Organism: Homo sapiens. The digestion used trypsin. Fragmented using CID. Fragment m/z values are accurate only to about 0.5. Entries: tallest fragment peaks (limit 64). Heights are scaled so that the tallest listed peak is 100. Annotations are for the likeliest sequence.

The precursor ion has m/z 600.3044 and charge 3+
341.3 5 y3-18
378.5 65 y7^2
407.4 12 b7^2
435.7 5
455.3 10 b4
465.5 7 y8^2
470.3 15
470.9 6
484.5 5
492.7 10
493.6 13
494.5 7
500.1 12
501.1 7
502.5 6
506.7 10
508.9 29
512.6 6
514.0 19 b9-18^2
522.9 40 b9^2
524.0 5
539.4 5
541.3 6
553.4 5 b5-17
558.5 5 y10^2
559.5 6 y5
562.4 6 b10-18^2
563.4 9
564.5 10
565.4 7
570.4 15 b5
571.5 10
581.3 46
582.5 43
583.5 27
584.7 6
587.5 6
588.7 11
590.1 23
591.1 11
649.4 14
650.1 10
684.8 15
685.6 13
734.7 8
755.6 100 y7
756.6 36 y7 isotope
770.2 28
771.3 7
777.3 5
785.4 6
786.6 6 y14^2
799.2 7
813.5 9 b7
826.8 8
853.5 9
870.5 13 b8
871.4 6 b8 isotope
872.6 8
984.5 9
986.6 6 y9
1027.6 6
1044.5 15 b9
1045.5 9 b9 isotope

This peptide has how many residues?
16 residues.

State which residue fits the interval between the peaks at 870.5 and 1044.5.
With a residue mass of 174.0, cysteine (C) with propionamide matches the gap of 174.0.

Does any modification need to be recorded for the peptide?
Yep: propionamide on C9.

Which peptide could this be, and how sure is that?
VQVQDNEGC[Propionamide]PVEALVK
ID confidence: 0.90